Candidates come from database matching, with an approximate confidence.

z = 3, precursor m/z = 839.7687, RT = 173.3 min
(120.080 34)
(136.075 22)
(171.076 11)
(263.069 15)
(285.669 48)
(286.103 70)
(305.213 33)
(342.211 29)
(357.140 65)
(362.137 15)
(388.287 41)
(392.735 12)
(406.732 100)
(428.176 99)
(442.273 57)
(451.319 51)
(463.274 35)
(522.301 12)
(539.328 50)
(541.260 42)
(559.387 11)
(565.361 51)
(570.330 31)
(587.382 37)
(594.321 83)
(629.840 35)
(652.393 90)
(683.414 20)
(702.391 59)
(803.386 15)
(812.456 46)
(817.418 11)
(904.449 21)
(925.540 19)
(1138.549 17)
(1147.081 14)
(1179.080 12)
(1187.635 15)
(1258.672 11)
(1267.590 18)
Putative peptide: [+304.2071]-HQLEIFDALGSQAC[+47.9847]SNK[+304.2071]
Estimated confidence: 0.90
Alternatives: none close
Molecular formula: C95[13C]14H175N25[15N]4O36S; Error: +0.7 ppm; Bond coverage: 11 of 16; Source protein: Microtubule-actin cross-linking factor 1, isoforms 1/2/3/4/5 (MACF1, Q9UPN3); Species: Homo sapiens; Precursor neutral mass: 2516.284 Da; Residues the ladder does not order: F6-D7, L9-A13
Annotation:
b4++ 406.73
y3 652.39
b7++ 594.32
b1 442.27
y2 565.36
y1 451.32
b2++ 285.67
b4 812.46
b8++ 629.84
b5++ 463.27
Imm-F 120.08
cleaved tag 305.21
b2 570.33
b3++ 342.21
b3 683.41
b5 925.54
y4 803.39
b7 1187.64
b8 1258.67

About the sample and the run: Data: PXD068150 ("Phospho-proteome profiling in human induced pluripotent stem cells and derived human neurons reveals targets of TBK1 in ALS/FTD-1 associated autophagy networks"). The sample originates from Homo sapiens. Conditions of this sample: method: TMTpro 18-plex, Orbitrap HCD MS2. Cleaved with trypsin. For these spectra the fragmentation method was HCD.